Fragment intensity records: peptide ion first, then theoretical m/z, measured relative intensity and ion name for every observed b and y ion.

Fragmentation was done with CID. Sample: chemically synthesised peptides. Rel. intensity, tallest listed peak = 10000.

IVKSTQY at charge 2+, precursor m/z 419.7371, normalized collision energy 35
182.081   2300 y1
213.160   3101 b2
214.647   300 b4 2+
310.140   200 y2
329.200   800 b6 2+
341.255   200 b3
411.187   3501 y3
428.287   200 b4
498.219   400 y4
529.334   300 b5
626.314   10000 y5
657.393   3701 b6
725.383   800 y6

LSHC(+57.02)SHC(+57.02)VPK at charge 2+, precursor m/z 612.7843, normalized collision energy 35
244.166   2300 y2
320.665   400 y5 2+
338.182   500 b3
343.234   200 y3
441.671   100 b7 2+
444.197   200 y7 2+
491.205   800 b8 2+
498.213   200 b4
503.265   1200 y4
512.726   10000 y8 2+
539.732   500 b9 2+
556.242   1801 y9 2+
640.324   400 y5
722.304   600 b6
727.356   1600 y6
882.335   400 b7
887.386   2700 y7
981.403   5498 b8
1024.445   100 y8

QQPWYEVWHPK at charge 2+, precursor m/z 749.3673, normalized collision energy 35
244.166   1177 y2
257.124   1177 b2
381.224   588 y3
567.304   1765 y4
621.309   10000 y9 2+
666.372   1177 y5
676.315   588 b10 2+
685.338   588 y10 2+
795.415   1765 y6
958.478   1765 y7
1241.610   6470 y9
1254.569   1177 b9

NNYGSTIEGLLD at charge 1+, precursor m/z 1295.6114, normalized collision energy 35
392.156   300 b3
449.178   300 b4
536.210   100 b5
546.277   700 y5
659.361   1400 y6
750.342   900 b7
760.409   400 y7
847.441   500 y8
879.384   1801 b8
904.462   1400 y9
936.406   1200 b9
1049.490   7598 b10
1067.526   2300 y10
1162.574   10000 b11
1181.568   400 y11

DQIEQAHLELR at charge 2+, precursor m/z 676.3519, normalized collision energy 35
244.093   3501 b2
288.203   4299 y2
334.198   200 y5 2+
357.177   1801 b3
417.246   3000 y3
433.746   200 y7 2+
468.233   200 b8 2+
486.219   1300 b4
498.267   1000 y8 2+
530.330   3899 y4
532.754   100 b9 2+
554.809   6201 y9 2+
614.278   700 b5
618.838   3999 y10 2+
667.389   10000 y5
685.315   600 b6
738.426   5801 y6
822.374   2300 b7
866.484   5400 y7
935.458   2200 b8
995.527   7402 y8
1064.501   4199 b9
1108.611   2200 y9
1177.585   1200 b10

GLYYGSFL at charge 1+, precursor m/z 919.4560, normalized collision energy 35
334.176   532 b3
423.224   213 y4
497.239   745 b4
554.261   958 b5
586.287   4788 y5
641.293   2979 b6
749.350   2979 y6
788.361   10000 b7

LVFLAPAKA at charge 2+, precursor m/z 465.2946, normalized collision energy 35
213.160   3701 b2
218.150   100 y2
359.218   1801 y7 2+
360.228   1801 b3
386.240   2700 y4
420.771   900 b8 2+
457.277   3000 y5
473.312   600 b4
544.349   2200 b5
570.361   1500 y6
712.439   300 b7
717.429   10000 y7

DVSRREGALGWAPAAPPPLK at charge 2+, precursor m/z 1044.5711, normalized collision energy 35
357.250   349 y3
454.302   930 y4
551.355   2441 y5
614.337   465 b5
622.392   349 y6
698.360   116 b13 2+
733.879   233 b14 2+
743.379   116 b6
769.397   581 b15 2+
790.482   698 y8
817.924   233 b16 2+
861.519   349 y9
866.450   349 b17 2+
871.438   116 b8
894.007   233 y17 2+
914.976   233 b18 2+
937.523   581 y18 2+
971.518   3022 b19 2+
984.522   116 b9
987.058   10000 y19 2+
1104.620   233 y11
1217.704   233 y12
1227.623   233 b11
1298.660   349 b12
1345.763   465 y14
1466.750   233 b14
1474.805   233 y15
1537.787   1047 b15
1630.906   233 y16

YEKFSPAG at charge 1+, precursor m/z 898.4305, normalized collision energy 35
293.113   300 b2
421.208   800 b3
478.230   200 y5
568.277   4199 b4
606.325   2100 y6
655.309   10000 b5
735.367   200 y7
752.361   2500 b6
823.398   1899 b7

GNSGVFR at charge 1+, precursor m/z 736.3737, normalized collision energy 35
259.104   1233 b3
316.125   1506 b4
322.187   4385 y2
415.194   7808 b5
421.256   1506 y3
478.277   6162 y4
562.262   5615 b6
565.309   10000 y5
679.352   411 y6

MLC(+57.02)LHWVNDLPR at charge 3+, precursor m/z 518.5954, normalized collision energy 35
245.132   700 b2
272.172   300 y2
385.256   600 y3
405.162   400 b3
421.196   300 b6 2+
450.240   200 y7 2+
470.730   600 b7 2+
500.283   600 y4
575.312   1100 y9 2+
585.265   400 b9 2+
614.326   1400 y5
655.305   10000 b5
711.869   4099 y11 2+
713.394   1300 y6
841.385   100 b6
899.473   200 y7
940.453   100 b7

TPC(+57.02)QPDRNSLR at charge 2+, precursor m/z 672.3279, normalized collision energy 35
288.203   405 y2
323.193   540 y5 2+
359.138   405 b3
375.235   676 y3
429.233   270 y7 2+
485.214   135 b8 2+
487.197   2028 b4
489.278   2703 y4
493.262   811 y8 2+
528.730   405 b9 2+
573.278   3379 y9 2+
584.250   135 b5
585.272   811 b10 2+
621.804   2433 y10 2+
645.379   10000 y5
699.277   5269 b6
855.378   405 b7
857.459   540 y7
969.421   676 b8
985.517   135 y8
1056.453   540 b9
1169.537   3242 b10

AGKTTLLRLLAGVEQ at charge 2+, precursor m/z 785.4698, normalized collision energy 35
276.119   700 y2
358.208   300 b4
375.187   200 y3
432.209   1200 y4
459.256   200 b5
503.246   2200 y5
534.350   200 b10 2+
556.345   200 y10 2+
569.869   700 b11 2+
572.340   700 b6
598.380   600 b12 2+
616.330   700 y6
647.914   5098 b13 2+
685.424   900 b7
712.435   10000 b14 2+
721.440   900 y13 2+
729.414   600 y7
749.951   200 y14 2+
841.525   1300 b8
885.515   1300 y8
954.609   1200 b9
998.599   1500 y9
1067.693   7598 b10
1111.683   600 y10
1138.731   6602 b11
1195.752   800 b12
1212.731   600 y11
1294.821   5000 b13
1313.779   800 y12
1423.863   900 b14